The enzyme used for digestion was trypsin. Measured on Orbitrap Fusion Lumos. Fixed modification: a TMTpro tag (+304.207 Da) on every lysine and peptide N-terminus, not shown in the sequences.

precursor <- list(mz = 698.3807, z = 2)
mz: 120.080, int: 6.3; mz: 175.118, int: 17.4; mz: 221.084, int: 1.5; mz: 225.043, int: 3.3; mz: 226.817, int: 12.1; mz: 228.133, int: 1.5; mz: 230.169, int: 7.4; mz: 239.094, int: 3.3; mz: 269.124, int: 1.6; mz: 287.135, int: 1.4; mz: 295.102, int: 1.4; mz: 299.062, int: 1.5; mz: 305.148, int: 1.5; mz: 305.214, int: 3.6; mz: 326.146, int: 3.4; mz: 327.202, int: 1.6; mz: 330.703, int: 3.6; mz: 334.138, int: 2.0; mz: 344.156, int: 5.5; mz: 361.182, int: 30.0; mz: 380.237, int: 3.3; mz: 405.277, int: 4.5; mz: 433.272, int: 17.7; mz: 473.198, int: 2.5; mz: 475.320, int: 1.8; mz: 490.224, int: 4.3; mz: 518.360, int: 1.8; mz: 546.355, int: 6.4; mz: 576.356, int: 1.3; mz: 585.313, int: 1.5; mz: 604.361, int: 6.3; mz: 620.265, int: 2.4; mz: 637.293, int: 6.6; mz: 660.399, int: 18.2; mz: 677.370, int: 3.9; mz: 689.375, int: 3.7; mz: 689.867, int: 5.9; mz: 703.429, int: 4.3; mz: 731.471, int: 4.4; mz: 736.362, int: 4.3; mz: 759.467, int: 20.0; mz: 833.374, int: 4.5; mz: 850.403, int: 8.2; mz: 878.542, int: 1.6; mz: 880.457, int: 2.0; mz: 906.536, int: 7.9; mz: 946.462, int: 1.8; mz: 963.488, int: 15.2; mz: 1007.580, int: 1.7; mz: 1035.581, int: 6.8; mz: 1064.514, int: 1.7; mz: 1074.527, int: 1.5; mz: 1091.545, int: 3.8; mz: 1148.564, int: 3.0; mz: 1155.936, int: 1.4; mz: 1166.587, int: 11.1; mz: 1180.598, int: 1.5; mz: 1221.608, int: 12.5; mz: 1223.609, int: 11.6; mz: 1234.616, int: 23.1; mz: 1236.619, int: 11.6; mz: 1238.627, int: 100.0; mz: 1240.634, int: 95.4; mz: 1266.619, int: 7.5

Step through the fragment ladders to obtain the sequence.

Precursor at m/z 698.3807 and 2+, hence neutral mass 1394.747 Da.

For the y series, read from the C-terminus and start from water plus a proton (19.018):
y1 175.118: +156.100 = R
y(n) 361.182: +186.064 = a gap consistent with W, or A + D, or E + G
y(n) 490.224: +129.042 = E
y(n) 637.293: +147.069 = F
y(n) 736.362: +99.069 = V
y(n) 850.403: +114.041 = N
y(n) 963.488: +113.085 = L/I
Spacing between the final y ion and MH+: 432.27 = Q with the terminal +304.21

b series, read from the N-terminus, starting from a proton (1.007):
b1 433.272: +432.265 = Q with the terminal +304.21
b2 546.355: +113.083 = L/I
b3 660.399: +114.044 = N
b4 759.467: +99.068 = V
b5 906.536: +147.069 = F
b6 1035.581: +129.045 = E
MH+ - H2O - last b ion: 342.16 = a gap consistent with R + W

Reading, N- to C-terminus: QLNVFE[gap 186.064]R (unresolved stretches are given as masses). Each L may be isoleucine.

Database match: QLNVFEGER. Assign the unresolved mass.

GE weighs 186.064, for the gap of 186.064.
Whole peptide: calculated 1394.748 Da, measured 1394.747.

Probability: 99%
What each peak is: Imm-F = 120.080, y1 = 175.118, y2-NH3 = 287.135, cleaved tag = 305.214, int. LNV = 327.202, int. FEG = 334.138, y3-NH3 = 344.156, y3 = 361.182, a1 = 405.277, b1 = 433.272, y4-NH3 = 473.198, y4 = 490.224, a2 = 518.360, b2 = 546.355, y5-NH3 = 620.265, y5 = 637.293, b3 = 660.399, prec-H2O 2+ = 689.375, prec-NH3 2+ = 689.867, a4 = 731.471, y6 = 736.362, b4 = 759.467, y7-NH3 = 833.374, y7 = 850.403, a5 = 878.542, b5 = 906.536, y8-NH3 = 946.462, y8 = 963.488, a6 = 1007.580, b6 = 1035.581